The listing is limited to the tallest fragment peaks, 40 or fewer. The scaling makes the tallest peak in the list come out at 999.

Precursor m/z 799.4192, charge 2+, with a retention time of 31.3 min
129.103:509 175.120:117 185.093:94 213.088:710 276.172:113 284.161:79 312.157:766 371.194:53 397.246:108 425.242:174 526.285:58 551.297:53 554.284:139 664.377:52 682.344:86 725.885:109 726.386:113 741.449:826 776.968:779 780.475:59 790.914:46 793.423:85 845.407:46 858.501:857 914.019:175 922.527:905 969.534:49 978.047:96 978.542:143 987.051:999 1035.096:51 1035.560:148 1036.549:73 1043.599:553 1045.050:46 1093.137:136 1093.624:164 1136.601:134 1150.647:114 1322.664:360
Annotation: 175.120 = y1; 551.297 = y5; 664.377 = y6; 793.423 = y7; 1035.560 = y9; 1136.601 = y10; 1322.664 = y12; 725.885 = y13++; 276.172 = b2; 726.386 = y13++ M+1
First choice: FKGETIEEITGFAR
Confidence in the match: 90%
Not ruled out: -
Molecular formula: C72H112N18O23 | Precursor error: +5.7 ppm | Share of listed intensity explained: 13% | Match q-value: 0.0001 | Precursor neutral mass: 1596.824 Da | Order taken from the database: G3-E4, I6-E7, T10-A13

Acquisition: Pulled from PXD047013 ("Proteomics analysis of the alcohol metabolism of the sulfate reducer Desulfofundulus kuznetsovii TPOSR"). The sample was obtained from Desulfofundulus sp. TPOSR. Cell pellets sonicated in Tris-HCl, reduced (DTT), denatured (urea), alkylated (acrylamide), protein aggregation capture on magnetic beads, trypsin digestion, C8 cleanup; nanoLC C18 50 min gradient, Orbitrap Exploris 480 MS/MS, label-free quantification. Recorded for this sample: strain: TPOSR (DSM 110707); genome: GCF_011393055.1; material: cells; treatment: lactate (20 mM) as electron donor; time: mid-exponential phase. Digestion of the proteins employed trypsin. Spectra were acquired by HCD fragmentation; the instrument was Orbitrap Exploris 480.